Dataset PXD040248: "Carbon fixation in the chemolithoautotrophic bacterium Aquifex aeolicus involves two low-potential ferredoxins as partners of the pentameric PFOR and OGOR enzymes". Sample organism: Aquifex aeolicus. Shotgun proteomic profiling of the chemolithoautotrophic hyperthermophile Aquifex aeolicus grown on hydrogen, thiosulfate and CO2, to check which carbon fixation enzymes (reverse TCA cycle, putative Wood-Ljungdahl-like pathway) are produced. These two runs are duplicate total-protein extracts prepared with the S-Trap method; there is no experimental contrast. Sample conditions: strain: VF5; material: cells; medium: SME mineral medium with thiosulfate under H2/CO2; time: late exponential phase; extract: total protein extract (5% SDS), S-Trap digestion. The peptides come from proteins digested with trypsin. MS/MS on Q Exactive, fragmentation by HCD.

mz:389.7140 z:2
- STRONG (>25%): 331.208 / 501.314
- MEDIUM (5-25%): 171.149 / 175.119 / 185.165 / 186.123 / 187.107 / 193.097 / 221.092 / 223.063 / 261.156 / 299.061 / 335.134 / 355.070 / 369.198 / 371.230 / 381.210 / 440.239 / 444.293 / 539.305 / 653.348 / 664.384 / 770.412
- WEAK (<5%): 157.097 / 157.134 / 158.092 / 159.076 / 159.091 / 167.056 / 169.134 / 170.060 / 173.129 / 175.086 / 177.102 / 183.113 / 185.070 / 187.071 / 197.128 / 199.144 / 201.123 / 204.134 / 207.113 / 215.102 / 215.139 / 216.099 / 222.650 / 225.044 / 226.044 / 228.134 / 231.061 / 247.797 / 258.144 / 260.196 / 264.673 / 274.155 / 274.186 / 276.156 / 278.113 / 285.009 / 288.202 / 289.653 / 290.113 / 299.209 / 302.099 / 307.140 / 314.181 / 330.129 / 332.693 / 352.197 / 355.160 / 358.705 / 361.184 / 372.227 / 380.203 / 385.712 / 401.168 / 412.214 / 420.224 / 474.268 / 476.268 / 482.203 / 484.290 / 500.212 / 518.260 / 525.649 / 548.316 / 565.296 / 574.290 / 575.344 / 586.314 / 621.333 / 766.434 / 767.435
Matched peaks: 175.12 = y1, 274.19 = y2, 331.21 = y3, 444.29 = y4, 222.65 = y4 2+, 501.31 = y5, 664.38 = y6, 332.69 = y6 2+, 278.11 = b3, 335.13 = b4, 158.09 = y1-NH3, 314.18 = y3-NH3, 484.29 = y5-NH3, 307.14 = a4, 228.13 = internal GIG
Candidate peptides:
* GGYGIGVR	firm, 99%
Molecular formula: C34H55N11O10 | Calculated monoisotopic mass: 777.4133 Da | Error: +0.1 ppm | Explained intensity: 41% | Cleavages seen: 6 of 7 | Protein: Outer membrane protein assembly factor BamA (omp, O67326) | Protein positions: 735-742 | Protein's organism: Aquifex aeolicus | Precursor neutral mass: 777.413 Da | Order not shown by the fragments: none
Looks chimeric with: ADDVINVAGHR/3 at m/z 389.54, with 187.07 = b2, 302.10 = b3, 369.20 = y3, 401.17 = b4, 440.24 = y4, 539.31 = y5, 653.35 = y6, 766.43 = y7